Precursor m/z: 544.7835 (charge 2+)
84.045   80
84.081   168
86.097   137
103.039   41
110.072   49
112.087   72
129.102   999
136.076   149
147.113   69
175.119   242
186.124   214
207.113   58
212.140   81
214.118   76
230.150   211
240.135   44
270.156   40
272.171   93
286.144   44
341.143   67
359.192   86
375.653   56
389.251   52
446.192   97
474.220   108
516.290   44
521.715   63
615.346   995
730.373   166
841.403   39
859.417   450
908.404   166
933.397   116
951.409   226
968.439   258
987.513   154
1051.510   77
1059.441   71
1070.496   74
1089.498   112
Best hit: TKEDPELTR
Estimated confidence: 99%
Calculated monoisotopic mass: 1087.5510 Da | Precursor error: +1.4 ppm | Matched intensity: 48% | Bonds covered: 6 of 8 | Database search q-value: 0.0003 | Source protein: rRNA-processing protein FCF1 (FCF1, Q05498) | Protein's organism: Saccharomyces cerevisiae | Neutral mass: 1087.552 Da
Ion assignments: 175.119 -> y1, 389.251 -> y3, 615.346 -> y5, 730.373 -> y6, 859.417 -> y7, 987.513 -> y8, 230.150 -> b2, 359.192 -> b3, 474.220 -> b4, 841.403 -> y7-18, 212.140 -> b2-18, 84.045 -> imm(E-18), 84.081 -> imm(K-17), 86.097 -> imm(L/I), 112.087 -> imm(R-17)

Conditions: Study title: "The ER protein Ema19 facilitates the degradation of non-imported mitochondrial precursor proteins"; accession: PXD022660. Species in the dataset: Chlamydomonas reinhardtii and Saccharomyces cerevisiae. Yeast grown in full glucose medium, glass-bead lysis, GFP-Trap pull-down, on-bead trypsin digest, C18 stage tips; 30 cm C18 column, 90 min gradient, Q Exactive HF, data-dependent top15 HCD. The proteins were cleaved with trypsin. Instrument of acquisition: Q Exactive HF. The peak lists were processed by MaxQuant, which moves fragments of known charge to their 1+ m/z.